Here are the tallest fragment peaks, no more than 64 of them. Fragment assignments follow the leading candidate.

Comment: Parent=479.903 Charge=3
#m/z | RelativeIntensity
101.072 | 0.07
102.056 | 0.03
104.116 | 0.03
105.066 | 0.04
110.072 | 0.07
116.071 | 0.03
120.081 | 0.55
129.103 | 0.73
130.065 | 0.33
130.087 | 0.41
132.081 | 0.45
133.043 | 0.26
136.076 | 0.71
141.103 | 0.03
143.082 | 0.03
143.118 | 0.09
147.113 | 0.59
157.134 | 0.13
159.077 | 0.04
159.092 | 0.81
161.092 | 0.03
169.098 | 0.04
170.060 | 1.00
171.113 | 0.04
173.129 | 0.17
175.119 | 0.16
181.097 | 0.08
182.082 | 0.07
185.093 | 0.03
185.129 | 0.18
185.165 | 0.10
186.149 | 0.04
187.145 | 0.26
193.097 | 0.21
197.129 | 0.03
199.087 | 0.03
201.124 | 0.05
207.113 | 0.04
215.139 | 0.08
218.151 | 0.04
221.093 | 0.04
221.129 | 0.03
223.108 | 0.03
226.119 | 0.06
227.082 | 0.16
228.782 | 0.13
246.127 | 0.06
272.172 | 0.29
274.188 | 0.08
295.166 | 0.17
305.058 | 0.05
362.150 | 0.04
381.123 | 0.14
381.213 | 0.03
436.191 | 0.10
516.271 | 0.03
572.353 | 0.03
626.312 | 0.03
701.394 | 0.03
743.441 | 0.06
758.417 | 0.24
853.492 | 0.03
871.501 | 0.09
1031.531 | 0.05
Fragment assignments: 102.056 immonium E; 129.103 y1-H2O+; 130.087 y1-NH3+; 133.043 immonium C(cam); 136.076 immonium Y; 147.113 y1+; 159.092 immonium W; 201.124 y2-NH3+; 218.151 y2+; 381.123 int(GYC(+57.02)); 516.271 y9++; 572.353 y5+; 626.312 y11++; 701.394 y6+; 758.417 y7+; 853.492 y8-H2O+; 871.501 y8+; 1031.531 y9+
Potential peptides:
#1 WGYC(+57.02)LGERPTAK: 0.99
Calculated mass: 1436.6871 Da
Intensity explained: 43%
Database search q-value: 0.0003
From protein: Processing of 1, ribonuclease P/MRP family, (S. cerevisiae) (Pop1, Q8K205)
Residues whose order the peaks leave open: G2-Y3, R8-T10

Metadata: Sample origin: Mus musculus. The digesting enzyme was trypsin. The experiment used Q Exactive HF as its mass spectrometer. Fragment m/z values are singly charged equivalents where a charge could be assigned, and as recorded otherwise.